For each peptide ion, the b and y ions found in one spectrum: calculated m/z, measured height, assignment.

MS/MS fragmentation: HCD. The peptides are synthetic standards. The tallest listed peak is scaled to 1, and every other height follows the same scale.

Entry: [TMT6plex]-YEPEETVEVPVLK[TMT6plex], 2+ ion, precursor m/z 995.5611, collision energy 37
376.276,0.40 y1
393.234,0.33 b1
489.360,0.30 y2
522.276,0.73 b2
588.428,0.03 y3
619.329,0.03 b3
685.481,1.00 y4
748.371,0.12 b4
784.549,0.16 y5
877.414,0.16 b5
913.592,0.10 y6
978.462,0.16 b6
1012.660,0.05 y7
1077.530,0.12 b7
1113.708,0.05 y8
1206.573,0.43 b8
1242.751,0.02 y9
1305.641,0.23 b9
1402.694,0.02 b10
1468.846,0.09 y11
1501.762,0.02 b11
1597.889,0.01 y12
1614.846,0.01 b12

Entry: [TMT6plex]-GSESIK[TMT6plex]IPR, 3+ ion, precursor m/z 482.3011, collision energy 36
175.119,0.19 y1
272.172,0.17 y2
287.192,0.03 b1
371.760,0.03 y4++
374.224,0.04 b2
385.256,0.05 y3
428.303,0.02 y5++
471.819,0.22 y6++
503.266,0.14 b3
530.824,1.00 b6++
536.340,0.03 y7++
579.856,0.05 y8++
587.366,0.41 b7++
590.298,0.21 b4
703.382,0.06 b5
742.514,0.03 y4
942.630,0.02 y6
1060.640,0.02 b6

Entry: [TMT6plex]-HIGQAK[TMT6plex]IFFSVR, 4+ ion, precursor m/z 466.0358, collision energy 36
175.119,0.20 y1
184.118,0.10 b1++
240.660,0.04 b2++
269.171,0.11 b3++
274.187,0.03 y2
333.200,0.31 b4++
361.219,0.14 y3
365.234,0.37 b6+++
367.229,1.00 b1
368.719,0.10 b5++
402.929,0.03 b7+++
480.313,0.12 b2
508.288,0.33 y4
537.335,0.23 b3
547.348,0.22 b6++
563.353,0.20 y7++
598.871,0.28 y8++
603.890,0.05 b7++
655.356,0.38 y5
662.901,0.12 y9++
665.393,0.06 b4
677.424,0.01 b8++
691.411,0.27 y10++
736.430,0.02 b5
747.953,0.01 y11++
768.440,0.17 y6

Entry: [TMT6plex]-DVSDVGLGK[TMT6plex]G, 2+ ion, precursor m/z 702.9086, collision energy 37
345.197,0.60 b1
433.297,0.10 y2
444.266,0.20 b2
490.319,0.31 y3
531.298,0.11 b3
603.403,0.13 y4
646.325,1.00 b4
660.424,0.40 y5
665.393,0.07 b9++
745.393,0.22 b5
759.493,0.39 y6
802.414,0.33 b6
874.520,0.09 y7
915.498,0.15 b7
961.552,0.18 y8
972.520,0.08 b8
1060.620,0.13 y9

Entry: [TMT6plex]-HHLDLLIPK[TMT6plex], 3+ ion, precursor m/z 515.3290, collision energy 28
237.168,0.16 y2++
252.648,0.03 b2++
293.710,0.02 y3++
309.190,0.04 b3++
366.703,0.32 b4++
376.276,0.06 y1
423.245,0.82 b5++
473.328,1.00 y2
479.787,0.62 b6++
504.288,0.04 b2
536.329,0.07 b7++
586.413,0.10 y3
617.372,0.01 b3
699.497,0.03 y4
732.399,0.03 b4
812.581,0.01 y5
845.483,0.03 b5
927.608,0.02 y6
958.567,0.07 b6
1071.651,0.03 b7

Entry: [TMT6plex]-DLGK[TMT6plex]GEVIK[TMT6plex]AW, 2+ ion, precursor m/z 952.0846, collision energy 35
205.097,0.03 y1
345.197,0.53 b1
458.281,0.14 b2
515.303,0.09 b3
529.816,0.15 b6++
579.350,0.14 b7++
633.392,0.38 y3
635.892,0.10 b8++
694.937,0.07 y8++
723.448,0.14 y9++
746.476,0.20 y4
779.990,0.99 y10++
814.521,1.00 b9++
845.545,0.19 y5
850.040,0.54 b10++
872.561,0.19 b4
929.582,0.13 b5
974.587,0.04 y6
1031.609,0.20 y7
1058.625,0.31 b6
1157.693,0.24 b7
1270.777,0.21 b8
1388.867,0.03 y8
1445.888,0.08 y9
1558.972,0.06 y10

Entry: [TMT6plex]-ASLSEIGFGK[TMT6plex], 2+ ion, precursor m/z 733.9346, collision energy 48
301.207,0.87 b1
376.276,0.22 y1
388.239,1.00 b2
433.297,0.37 y2
501.323,0.35 b3
580.366,0.12 y3
588.355,0.40 b4
637.387,0.27 y4
717.398,0.45 b5
750.471,0.10 y5
830.482,0.07 b6
879.514,0.02 y6
887.504,0.09 b7
966.546,0.04 y7
1034.572,0.01 b8
1166.662,0.01 y9

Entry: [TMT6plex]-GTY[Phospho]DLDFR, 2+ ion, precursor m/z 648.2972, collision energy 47
175.119,0.41 y1
287.192,0.07 b1
322.187,1.00 y2
388.239,0.07 b2
437.214,0.02 y3
550.298,0.06 y4
631.269,0.03 b3
746.296,0.18 b4
859.380,0.02 b5
974.407,0.02 b6

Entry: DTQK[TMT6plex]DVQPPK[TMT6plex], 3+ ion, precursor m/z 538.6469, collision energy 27
217.082,0.04 b2
237.168,0.12 y2++
285.694,0.57 y3++
351.703,0.07 b4++
376.276,0.20 y1
409.216,0.19 b5++
458.750,0.24 b6++
473.328,0.29 y2
522.780,0.19 b7++
570.381,1.00 y3
698.440,0.21 y4
699.429,0.10 y8++
702.398,0.10 b4
817.425,0.16 b5
916.494,0.16 b6
1044.552,0.16 b7

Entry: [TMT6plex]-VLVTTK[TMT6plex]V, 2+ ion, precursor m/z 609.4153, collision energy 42
329.239,1.00 b1
442.323,0.89 b2
475.344,0.25 y2
541.391,0.49 b3
550.876,0.08 b6++
576.392,0.30 y3
642.439,0.22 b4
677.440,0.52 y4
743.486,0.08 b5
776.508,0.26 y5
889.592,0.33 y6

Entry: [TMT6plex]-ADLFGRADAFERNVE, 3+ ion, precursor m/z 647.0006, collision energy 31
416.234,0.02 b2
538.290,0.03 b8++
647.343,1.00 b10++
762.384,0.02 y13++
864.421,0.01 y7

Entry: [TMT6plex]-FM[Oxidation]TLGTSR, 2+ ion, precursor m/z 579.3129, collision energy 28
175.119,1.00 y1
262.151,0.15 y2
363.199,0.03 y3
377.239,0.54 b1
420.220,0.13 y4
524.274,0.11 b2
533.304,0.41 y5
625.322,0.13 b3
634.352,0.15 y6
738.406,0.21 b4
781.387,0.09 y7
795.427,0.11 b5
896.475,0.11 b6
983.507,0.12 b7

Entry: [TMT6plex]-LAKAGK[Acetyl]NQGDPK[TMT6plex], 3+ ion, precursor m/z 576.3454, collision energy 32
237.168,0.09 y2++
376.276,0.10 y1
420.779,0.06 b6++
444.243,0.01 y6++
473.328,1.00 y2
477.800,0.07 b7++
541.830,0.07 b8++
542.386,0.07 b3
570.340,0.06 b9++
588.355,0.11 y3
613.423,0.04 b4
627.854,0.07 b10++
645.377,0.24 y4
670.445,0.06 b5
773.435,0.05 y5
840.550,0.10 b6
887.478,0.06 y6
954.593,0.04 b7